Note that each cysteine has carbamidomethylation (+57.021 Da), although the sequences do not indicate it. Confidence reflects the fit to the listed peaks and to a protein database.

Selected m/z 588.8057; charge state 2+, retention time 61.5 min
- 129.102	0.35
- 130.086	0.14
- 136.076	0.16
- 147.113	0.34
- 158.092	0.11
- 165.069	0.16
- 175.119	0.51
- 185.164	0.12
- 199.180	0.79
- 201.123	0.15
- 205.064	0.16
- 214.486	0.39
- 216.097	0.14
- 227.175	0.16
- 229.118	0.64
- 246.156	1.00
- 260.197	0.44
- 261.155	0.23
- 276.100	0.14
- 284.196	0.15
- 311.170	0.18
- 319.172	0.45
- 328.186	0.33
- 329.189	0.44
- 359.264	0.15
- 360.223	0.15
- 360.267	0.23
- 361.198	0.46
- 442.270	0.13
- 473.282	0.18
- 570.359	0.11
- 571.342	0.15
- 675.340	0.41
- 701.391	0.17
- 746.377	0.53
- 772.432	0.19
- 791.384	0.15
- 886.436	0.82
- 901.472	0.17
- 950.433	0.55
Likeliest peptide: IIGM[+15.9949]AGALDGSR (confidence 99%)
PTMs: oxidation on M4
Theoretical neutral mass: 1175.5969 Da
Precursor error: -0.0 ppm
Stretches of unproven order: G6-D9, G10-S11
Fragment ions:
158.092,y1-NH3
175.119,y1
199.180,a2
227.175,b2
276.100,int. GM[+15.9949]A
284.196,b3
319.172,y3
675.340,y7
746.377,y8
886.436,y10-CH4SO
950.433,y10

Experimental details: Conditions of this sample: organism: microbial mat metagenome (Epsilon- and Gammaproteobacteria); material: filamentous microbial biofilm; setting: shallow-water marine gas vent, about 3 m depth; extract: total protein, Laemmli buffer and urea, in-gel trypsin digest; method: label-free nanoLC-MS/MS, C18, Q Exactive HF, data-dependent acquisition. Proteins were subjected to digestion with trypsin.